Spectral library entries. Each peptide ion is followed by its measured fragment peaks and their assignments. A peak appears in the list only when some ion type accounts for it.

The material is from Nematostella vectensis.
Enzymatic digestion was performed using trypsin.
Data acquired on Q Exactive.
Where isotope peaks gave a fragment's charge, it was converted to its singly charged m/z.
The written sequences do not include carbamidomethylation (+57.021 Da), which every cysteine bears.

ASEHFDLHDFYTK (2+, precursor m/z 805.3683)
- m/z: 120.081 Int.: 0.082 "imm. F"
- m/z: 129.102 Int.: 0.117 "y1-H2O"
- m/z: 130.086 Int.: 0.060 "y1-NH3"
- m/z: 131.081 Int.: 0.019 "a2"
- m/z: 136.075 Int.: 0.050 "imm. Y"
- m/z: 141.065 Int.: 0.019 "b2-H2O"
- m/z: 147.113 Int.: 0.093 "y1"
- m/z: 159.076 Int.: 0.043 "b2"
- m/z: 230.149 Int.: 0.052 "y2-H2O"
- m/z: 248.160 Int.: 0.199 "y2"
- m/z: 397.183 Int.: 0.111 "y6-NH3 2+"
- m/z: 407.162 Int.: 0.029 "b4-H2O"
- m/z: 411.223 Int.: 0.125 "y3"
- m/z: 425.177 Int.: 0.132 "b4"
- m/z: 544.252 Int.: 0.058 "a5"
- m/z: 558.291 Int.: 0.153 "y4"
- m/z: 572.245 Int.: 0.076 "b5"
- m/z: 673.317 Int.: 0.068 "y5"
- m/z: 687.267 Int.: 0.087 "b6"
- m/z: 723.312 Int.: 0.032 "b12-H2O 2+"
- m/z: 796.363 Int.: 0.092 "prec-H2O 2+"
- m/z: 800.354 Int.: 0.057 "b7"
- m/z: 810.378 Int.: 0.080 "y6"
- m/z: 923.461 Int.: 0.107 "y7"
- m/z: 937.412 Int.: 0.061 "b8"
- m/z: 1038.487 Int.: 0.168 "y8"
- m/z: 1052.445 Int.: 0.307 "b9"
- m/z: 1171.512 Int.: 0.069 "a10"
- m/z: 1185.562 Int.: 0.239 "y9"
- m/z: 1199.510 Int.: 0.234 "b10"
- m/z: 1322.617 Int.: 0.295 "y10"
- m/z: 1334.577 Int.: 0.100 "a11"
- m/z: 1362.569 Int.: 0.124 "b11"
- m/z: 1433.649 Int.: 0.036 "y11-H2O"
- m/z: 1609.726 Int.: 1.000 "prec"
Confidence in the match: 99%

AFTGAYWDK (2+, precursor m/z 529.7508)
- m/z: 74.061 Int.: 0.069 "imm. T"
- m/z: 84.081 Int.: 0.242 "imm. K-NH3"
- m/z: 120.081 Int.: 1.000 "imm. F"
- m/z: 129.102 Int.: 0.366 "y1-H2O"
- m/z: 130.087 Int.: 0.134 "y1-NH3"
- m/z: 136.076 Int.: 0.339 "imm. Y"
- m/z: 147.113 Int.: 0.218 "y1"
- m/z: 159.092 Int.: 0.083 "imm. W"
- m/z: 191.118 Int.: 0.620 "a2"
- m/z: 219.113 Int.: 0.239 "b2"
- m/z: 230.114 Int.: 0.036 "internal TGA"
- m/z: 244.130 Int.: 0.029 "y2-H2O"
- m/z: 262.139 Int.: 0.119 "y2"
- m/z: 292.130 Int.: 0.030 "internal GAY"
- m/z: 320.161 Int.: 0.030 "b3"
- m/z: 430.205 Int.: 0.038 "b5-H2O"
- m/z: 448.217 Int.: 0.099 "b5"
- m/z: 611.281 Int.: 0.068 "b6"
- m/z: 682.322 Int.: 0.053 "y5"
- m/z: 739.342 Int.: 0.128 "y6"
- m/z: 822.378 Int.: 0.043 "y7-H2O"
- m/z: 840.386 Int.: 0.245 "y7"
- m/z: 969.447 Int.: 0.105 "y8-H2O"
Confidence in the match: 99%

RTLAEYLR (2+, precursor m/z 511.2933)
- m/z: 84.045 Int.: 0.020 "imm. E-H2O"
- m/z: 86.097 Int.: 0.096 "imm. L/I"
- m/z: 102.055 Int.: 0.017 "imm. E"
- m/z: 112.087 Int.: 0.011 "imm. R-NH3"
- m/z: 136.076 Int.: 0.027 "imm. Y"
- m/z: 157.108 Int.: 0.016 "y1-H2O"
- m/z: 158.093 Int.: 0.014 "y1-NH3"
- m/z: 175.119 Int.: 0.073 "y1"
- m/z: 271.176 Int.: 0.011 "y2-NH3"
- m/z: 451.267 Int.: 0.019 "y3"
- m/z: 502.288 Int.: 0.030 "prec-H2O 2+"
- m/z: 571.320 Int.: 0.026 "b5"
- m/z: 734.382 Int.: 0.024 "b6"
- m/z: 847.473 Int.: 0.011 "b7"
- m/z: 865.482 Int.: 0.017 "y7"
- m/z: 1021.579 Int.: 1.000 "prec"
Confidence in the match: 98%

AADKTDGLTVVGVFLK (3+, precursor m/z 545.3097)
- m/z: 115.087 Int.: 0.147 "a2"
- m/z: 120.081 Int.: 0.616 "imm. F"
- m/z: 129.102 Int.: 0.308 "y1-H2O"
- m/z: 130.087 Int.: 0.093 "y1-NH3"
- m/z: 143.081 Int.: 0.123 "b2"
- m/z: 147.113 Int.: 0.201 "y1"
- m/z: 242.186 Int.: 0.027 "y2-H2O"
- m/z: 244.130 Int.: 0.029 "b5 2+"
- m/z: 256.165 Int.: 0.105 "internal VVG"
- m/z: 260.197 Int.: 0.232 "y2"
- m/z: 304.165 Int.: 0.299 "internal GVF"
- m/z: 331.714 Int.: 0.047 "y6 2+"
- m/z: 403.235 Int.: 0.026 "internal VGVF"
- m/z: 407.265 Int.: 0.304 "y3"
- m/z: 417.251 Int.: 0.135 "internal GVFL"
- m/z: 437.221 Int.: 0.087 "b9 2+"
- m/z: 488.324 Int.: 0.061 "y4-H2O"
- m/z: 506.335 Int.: 0.088 "y4"
- m/z: 555.792 Int.: 0.028 "b12-H2O 2+"
- m/z: 563.356 Int.: 0.862 "y5"
- m/z: 659.301 Int.: 0.237 "b7"
- m/z: 662.423 Int.: 1.000 "y6"
- m/z: 744.391 Int.: 0.082 "a8"
- m/z: 754.371 Int.: 0.070 "b8-H2O"
- m/z: 761.492 Int.: 0.269 "y7"
- m/z: 772.382 Int.: 0.277 "b8"
- m/z: 855.420 Int.: 0.573 "b9-H2O"
- m/z: 862.538 Int.: 0.196 "y8"
- m/z: 873.431 Int.: 0.276 "b9"
- m/z: 954.489 Int.: 0.055 "b10-H2O"
- m/z: 972.504 Int.: 0.097 "b10"
Confidence in the match: 99%